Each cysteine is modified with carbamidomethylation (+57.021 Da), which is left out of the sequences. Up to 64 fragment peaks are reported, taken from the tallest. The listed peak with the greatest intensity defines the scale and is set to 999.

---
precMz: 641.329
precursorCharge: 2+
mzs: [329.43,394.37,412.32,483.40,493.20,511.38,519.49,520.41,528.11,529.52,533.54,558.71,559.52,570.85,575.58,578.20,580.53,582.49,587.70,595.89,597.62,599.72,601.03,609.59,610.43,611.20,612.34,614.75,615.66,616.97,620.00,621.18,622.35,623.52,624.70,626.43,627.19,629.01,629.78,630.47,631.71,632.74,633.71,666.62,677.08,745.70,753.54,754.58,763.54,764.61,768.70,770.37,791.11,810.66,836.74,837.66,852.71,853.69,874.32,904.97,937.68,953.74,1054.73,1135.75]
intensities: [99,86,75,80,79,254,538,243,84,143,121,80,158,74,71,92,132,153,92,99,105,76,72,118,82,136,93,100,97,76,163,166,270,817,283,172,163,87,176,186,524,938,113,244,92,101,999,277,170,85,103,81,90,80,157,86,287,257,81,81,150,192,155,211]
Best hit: AGVTTVSM[Oxidation]PFQK (0.99)
Molecular formula: C56H92N14O18S
Explained intensity: 43%
Bond coverage: 7 of 11
Protein's organism: Selaginella moellendorffii
Order taken from the database: A1-V3, P9-Q11
Fragment assignments: y4 519.49, y5 +M[Oxidation] 666.62, y6 +S 753.54, y7 +V 852.71, y8 +T 953.74, y9 +T 1054.73, y9^2+ 528.11, b4 329.43, b6 +TV 529.52, b8 +SM[Oxidation] 763.54, b11 +PFQ 1135.75, b5-18 412.32, b6-18 511.38, precursor-18^2+ 632.74, y4 13C 520.41, y6 13C 754.58, b8 13C 764.61

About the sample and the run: The sample was sourced from Selaginella moellendorffii. Peptides were produced with trypsin as the protease. Source instrument: Orbitrap Fusion Lumos. Fragment m/z values are accurate only to about 0.5.